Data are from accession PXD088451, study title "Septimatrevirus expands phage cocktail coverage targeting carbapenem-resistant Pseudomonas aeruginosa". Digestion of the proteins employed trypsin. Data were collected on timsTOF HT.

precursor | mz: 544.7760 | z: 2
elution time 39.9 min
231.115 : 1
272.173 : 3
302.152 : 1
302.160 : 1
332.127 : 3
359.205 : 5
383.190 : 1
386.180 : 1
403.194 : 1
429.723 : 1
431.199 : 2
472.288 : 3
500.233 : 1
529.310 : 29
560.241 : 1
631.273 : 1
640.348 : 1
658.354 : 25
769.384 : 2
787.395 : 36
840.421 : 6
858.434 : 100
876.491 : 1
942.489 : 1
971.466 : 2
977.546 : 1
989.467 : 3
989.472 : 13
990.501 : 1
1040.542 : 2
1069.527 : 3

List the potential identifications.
{"VMAEEGLSPR": "very high, 99%"}

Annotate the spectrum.
272.173 (y2), 359.205 (y3), 472.288 (y4), 529.310 (y5), 658.354 (y6), 787.395 (y7), 858.434 (y8), 429.723 (y8 2+), 989.472 (y9), 231.115 (b2), 302.152 (b3), 431.199 (b4), 560.241 (b5), 640.348 (y6-H2O), 769.384 (y7-H2O), 840.421 (y8-H2O), 971.466 (y9-H2O), 332.127 (internal MAE)

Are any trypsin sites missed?
Zero missed sites.

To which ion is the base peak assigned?
That peak, m/z 858.434, is y8: the last 8 residues (AEEGLSPR), charge 1+.

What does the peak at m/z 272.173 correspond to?
The signal at m/z 272.173 corresponds to y2, namely the last 2 residues (PR), charge 1+.

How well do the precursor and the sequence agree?
Calculated m/z 544.7739 implies an error of +3.9 ppm.